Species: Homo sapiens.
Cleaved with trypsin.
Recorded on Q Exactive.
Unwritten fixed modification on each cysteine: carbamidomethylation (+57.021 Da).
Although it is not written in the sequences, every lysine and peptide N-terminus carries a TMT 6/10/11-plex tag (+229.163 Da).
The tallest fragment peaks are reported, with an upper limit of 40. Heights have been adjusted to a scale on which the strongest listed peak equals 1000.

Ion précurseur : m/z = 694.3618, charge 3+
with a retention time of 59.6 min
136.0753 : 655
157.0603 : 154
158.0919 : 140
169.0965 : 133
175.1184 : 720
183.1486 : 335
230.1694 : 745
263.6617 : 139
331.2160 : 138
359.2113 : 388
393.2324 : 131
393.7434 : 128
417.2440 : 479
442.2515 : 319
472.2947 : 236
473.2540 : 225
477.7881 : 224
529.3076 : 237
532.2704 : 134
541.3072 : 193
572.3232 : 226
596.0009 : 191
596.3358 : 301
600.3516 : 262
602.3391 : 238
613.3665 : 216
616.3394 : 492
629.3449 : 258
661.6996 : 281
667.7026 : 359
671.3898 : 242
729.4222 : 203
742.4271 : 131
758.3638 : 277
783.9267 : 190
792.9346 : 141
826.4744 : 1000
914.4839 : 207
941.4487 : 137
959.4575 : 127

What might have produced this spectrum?
#1 ELQAAGKS[Phospho]PEDLER, 99%

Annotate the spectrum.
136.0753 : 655 none
157.0603 : 154 none
158.0919 : 140 y1-17
169.0965 : 133 none
175.1184 : 720 y1
183.1486 : 335 none
230.1694 : 745 whole tag
263.6617 : 139 none
331.2160 : 138 a1
359.2113 : 388 b1
393.2324 : 131 none
393.7434 : 128 none
417.2440 : 479 y3
442.2515 : 319 none
472.2947 : 236 b2
473.2540 : 225 none
477.7881 : 224 none
529.3076 : 237 none
532.2704 : 134 y4
541.3072 : 193 none
572.3232 : 226 none
596.0009 : 191 none
596.3358 : 301 none
600.3516 : 262 b3
602.3391 : 238 none
613.3665 : 216 b8-98^2
616.3394 : 492 none
629.3449 : 258 none
661.6996 : 281 parent-98^3
667.7026 : 359 none
671.3898 : 242 b4
729.4222 : 203 none
742.4271 : 131 b5
758.3638 : 277 y6
783.9267 : 190 b11-98^2
792.9346 : 141 none
826.4744 : 1000 none
914.4839 : 207 none
941.4487 : 137 none
959.4575 : 127 none

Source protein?
Glucose-6-phosphate isomerase (GPI, P06744), residues 448 to 461.